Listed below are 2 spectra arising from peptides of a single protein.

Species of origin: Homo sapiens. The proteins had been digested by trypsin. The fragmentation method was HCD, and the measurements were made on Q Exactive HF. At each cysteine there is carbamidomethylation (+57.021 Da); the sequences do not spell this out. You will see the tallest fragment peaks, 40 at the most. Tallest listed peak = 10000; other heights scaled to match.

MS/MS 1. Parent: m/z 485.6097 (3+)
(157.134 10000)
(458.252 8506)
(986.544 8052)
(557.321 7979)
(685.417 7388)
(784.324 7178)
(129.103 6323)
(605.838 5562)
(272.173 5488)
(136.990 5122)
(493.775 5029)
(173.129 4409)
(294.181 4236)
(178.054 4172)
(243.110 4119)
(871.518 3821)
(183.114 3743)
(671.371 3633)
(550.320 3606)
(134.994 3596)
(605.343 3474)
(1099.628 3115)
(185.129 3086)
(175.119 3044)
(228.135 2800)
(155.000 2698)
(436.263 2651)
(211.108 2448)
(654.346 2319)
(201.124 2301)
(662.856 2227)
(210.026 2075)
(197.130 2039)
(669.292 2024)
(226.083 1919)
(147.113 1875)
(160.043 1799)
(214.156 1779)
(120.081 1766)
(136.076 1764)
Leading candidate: LNQIDSVKVWPR (99%)
Annotation: {"175.119": "y(1)", "272.173": "y(2)", "458.252": "y(3)", "557.321": "y(4)", "685.417": "y(5)", "871.518": "y(7)", "436.263": "y(7) 2+", "986.544": "y(8)", "493.775": "y(8) 2+", "1099.628": "y(9)", "550.320": "y(9) 2+", "671.371": "y(11) 2+", "228.135": "b(2)", "605.343": "y(10)-H2O 2+", "605.838": "y(10)-NH3 2+", "662.856": "y(11)-NH3 2+", "211.108": "b(2)-NH3", "243.110": "int NQ"}

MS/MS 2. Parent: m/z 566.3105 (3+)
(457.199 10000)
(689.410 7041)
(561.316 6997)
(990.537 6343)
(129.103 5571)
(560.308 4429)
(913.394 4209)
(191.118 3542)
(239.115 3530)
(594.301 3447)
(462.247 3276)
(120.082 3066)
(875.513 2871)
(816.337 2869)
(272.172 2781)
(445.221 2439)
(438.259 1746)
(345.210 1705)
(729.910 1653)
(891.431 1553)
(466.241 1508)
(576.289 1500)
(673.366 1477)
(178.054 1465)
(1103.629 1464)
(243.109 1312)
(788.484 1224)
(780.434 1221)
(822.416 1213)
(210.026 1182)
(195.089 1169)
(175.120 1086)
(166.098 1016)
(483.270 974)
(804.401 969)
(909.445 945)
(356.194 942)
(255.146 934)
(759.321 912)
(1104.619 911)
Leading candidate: HTLNQIDSVKVW(kyn)PR (90%)
Annotation: {"175.120": "y(1)", "272.172": "y(2)", "462.247": "y(3)", "561.316": "y(4)", "689.410": "y(5)", "345.210": "y(5) 2+", "788.484": "y(6)", "875.513": "y(7)", "438.259": "y(7) 2+", "990.537": "y(8)", "1103.629": "y(9)", "673.366": "y(11) 2+", "729.910": "y(12) 2+", "780.434": "y(13) 2+", "239.115": "b(2)", "466.241": "b(4)", "594.301": "b(5)", "822.416": "b(7)", "909.445": "b(8)", "255.146": "y(2)-NH3", "445.221": "y(3)-NH3", "576.289": "b(5)-H2O", "804.401": "b(7)-H2O", "891.431": "b(8)-H2O", "560.308": "prec-H2O 3+", "243.109": "int NQ", "356.194": "int LNQ"}

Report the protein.
Alpha-2-HS-glycoprotein (AHSG, P12763, Bos taurus).

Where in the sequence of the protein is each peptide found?
HTLNQIDSVKVWPR (58-71), LNQIDSVKVWPR (60-71).

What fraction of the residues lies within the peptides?
Residue count: 14 covered of 359 total (4%).